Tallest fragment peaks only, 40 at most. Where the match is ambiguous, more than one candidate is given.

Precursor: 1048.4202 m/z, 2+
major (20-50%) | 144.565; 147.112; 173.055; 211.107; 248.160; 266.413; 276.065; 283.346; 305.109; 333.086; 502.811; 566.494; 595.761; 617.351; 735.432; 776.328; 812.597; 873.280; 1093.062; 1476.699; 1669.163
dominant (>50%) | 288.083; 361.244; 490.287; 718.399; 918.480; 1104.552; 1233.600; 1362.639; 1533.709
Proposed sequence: DGDC[Carbamidomethyl]DGGGEEWAEEVELTK
Confidence: very high
Modified residues: carbamidomethylation on C4
Chemical formula: C85H126N22O38S
Theoretical neutral mass: 2094.8324 Da
Matched intensity: 60%
Bond coverage: 13 of 18
Protein: Serine/threonine-protein phosphatase CPPED1 (CPPED1, E6ZGN9)
Precursor neutral mass: 2094.826 Da
Order not shown by the fragments: D1-G2, C4-D5, A12-E13, E14-V15
Annotated peaks: 147.112 y1, 173.055 b2, 248.160 y2, 276.065 int DC[Carbamidomethyl], 288.083 b3, 333.086 int GDC[Carbamidomethyl], 361.244 y3, 490.287 y4, 718.399 y6, 918.480 y8, 1104.552 y9, 1233.600 y10, 1362.639 y11, 1476.699 y13, 1533.709 y14

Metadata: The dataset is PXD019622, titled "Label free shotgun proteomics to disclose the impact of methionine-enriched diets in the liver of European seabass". Source species: Dicentrarchus labrax. The sample: material: liver; time: 85 days of feeding. Peptides were generated by digestion with trypsin. The data come from Q Exactive.